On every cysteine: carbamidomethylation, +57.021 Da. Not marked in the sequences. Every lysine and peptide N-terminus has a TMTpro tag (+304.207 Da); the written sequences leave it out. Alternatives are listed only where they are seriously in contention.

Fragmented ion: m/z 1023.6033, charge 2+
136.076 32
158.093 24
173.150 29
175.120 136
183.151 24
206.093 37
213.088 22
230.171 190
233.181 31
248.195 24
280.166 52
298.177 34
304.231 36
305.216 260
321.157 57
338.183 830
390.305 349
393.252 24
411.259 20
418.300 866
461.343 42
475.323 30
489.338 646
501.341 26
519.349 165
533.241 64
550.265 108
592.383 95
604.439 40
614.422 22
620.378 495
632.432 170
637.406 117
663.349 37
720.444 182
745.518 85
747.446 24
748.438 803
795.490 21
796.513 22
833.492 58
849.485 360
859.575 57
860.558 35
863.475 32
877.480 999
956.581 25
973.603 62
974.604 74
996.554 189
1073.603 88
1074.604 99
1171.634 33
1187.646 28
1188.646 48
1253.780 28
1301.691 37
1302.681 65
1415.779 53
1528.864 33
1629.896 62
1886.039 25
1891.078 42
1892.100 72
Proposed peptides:
* LTLLNNPLSIIPDYR, 99%
Theoretical neutral mass: 2045.1846 Da | Explained intensity: 43% | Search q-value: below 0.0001 | Protein match: Nischarin (Nisch, Q80TM9) | Location: 409-423 | Neutral mass: 2045.192 Da
Assigned peaks: 136.076 -> immonium Y | 158.093 -> y1-NH3 | 175.120 -> y1 | 280.166 -> internal PLS-H2O | 298.177 -> internal PLS | 305.216 -> tag ion | 321.157 -> y2-NH3 | 338.183 -> y2 | 390.305 -> a1 | 411.259 -> internal PLSI | 418.300 -> b1 | 501.341 -> b2-H2O | 519.349 -> b2 | 533.241 -> y4-NH3 | 550.265 -> y4 | 604.439 -> a3 | 614.422 -> b3-H2O | 632.432 -> b3 | 663.349 -> y5 | 745.518 -> b4 | 956.581 -> b6-NH3 | 973.603 -> b6 | 974.604 -> b6 isotope | 1073.603 -> y9 | 1074.604 -> y9 isotope | 1187.646 -> y10 | 1301.691 -> y11

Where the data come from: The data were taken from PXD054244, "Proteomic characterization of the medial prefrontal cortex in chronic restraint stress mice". The analysed material came from Mus musculus. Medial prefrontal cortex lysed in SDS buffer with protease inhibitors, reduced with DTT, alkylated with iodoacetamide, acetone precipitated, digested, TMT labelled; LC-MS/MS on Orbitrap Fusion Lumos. Conditions of this sample: material: medial prefrontal cortex. The peptides result from digestion with trypsin. MS/MS acquired on Orbitrap Fusion Lumos.